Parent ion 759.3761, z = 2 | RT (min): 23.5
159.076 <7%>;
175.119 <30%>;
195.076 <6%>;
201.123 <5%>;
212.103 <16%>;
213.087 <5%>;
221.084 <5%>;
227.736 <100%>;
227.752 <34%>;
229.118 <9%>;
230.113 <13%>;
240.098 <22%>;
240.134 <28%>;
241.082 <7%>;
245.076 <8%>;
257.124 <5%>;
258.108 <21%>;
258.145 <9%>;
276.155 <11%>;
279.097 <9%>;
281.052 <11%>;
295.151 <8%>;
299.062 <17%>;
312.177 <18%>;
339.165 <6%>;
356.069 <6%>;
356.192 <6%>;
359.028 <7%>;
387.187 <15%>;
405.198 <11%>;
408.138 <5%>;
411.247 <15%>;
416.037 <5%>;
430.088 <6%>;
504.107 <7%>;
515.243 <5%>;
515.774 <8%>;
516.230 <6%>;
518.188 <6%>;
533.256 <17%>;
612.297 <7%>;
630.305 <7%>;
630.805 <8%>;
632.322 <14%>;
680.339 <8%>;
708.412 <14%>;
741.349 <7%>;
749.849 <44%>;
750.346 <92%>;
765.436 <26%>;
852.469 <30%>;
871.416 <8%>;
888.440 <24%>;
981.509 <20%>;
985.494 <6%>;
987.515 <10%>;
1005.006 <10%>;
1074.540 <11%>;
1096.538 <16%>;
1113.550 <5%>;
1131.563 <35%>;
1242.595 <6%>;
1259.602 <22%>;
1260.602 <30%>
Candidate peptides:
* GTVEGSVQQVQEEK: confident, 99%
Modified residues: none
Formula: C62H104N18O26
Precursor mass error: +0.5 ppm
Explained intensity: 29%
Backbone bonds with an ion: 10 of 13
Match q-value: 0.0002
Order taken from the database: G1-T2, E13-K14
Matched peaks:
ion	m/z
y(10)	1131.56
y(11)	1260.60
b(3)-H2O	240.13
y(7)	888.44
y(4)	533.26
b(4)	387.19
y(5)	632.32
y(2)	276.16
y(9)	1074.54
y(3)	405.20
y(8)	987.52
b(3)	258.15
y(7)-NH3	871.42
y(11) 2+	630.81
y(12) 2+	680.34
b(7)	630.31
b(7)-H2O	612.30
b(2)	159.08
int VQQ	356.19
b(10)	985.49
b(12)	1242.60
y(4)-NH3	516.23
b(11)	1113.55
y(4)-H2O	515.24
Likely co-fragmented peptide: QEYDESGPSIVHR/2 at m/z 758.85, with y(1) 175.12, b(2) 258.11, y(2) 312.18, y(3) 411.25, y(6) 708.41, y(7) 765.44, y(8) 852.47, y(9) 981.51, y(10) 1096.54, y(11) 1259.60

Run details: Digestion: trypsin. Fragmentation was carried out by HCD.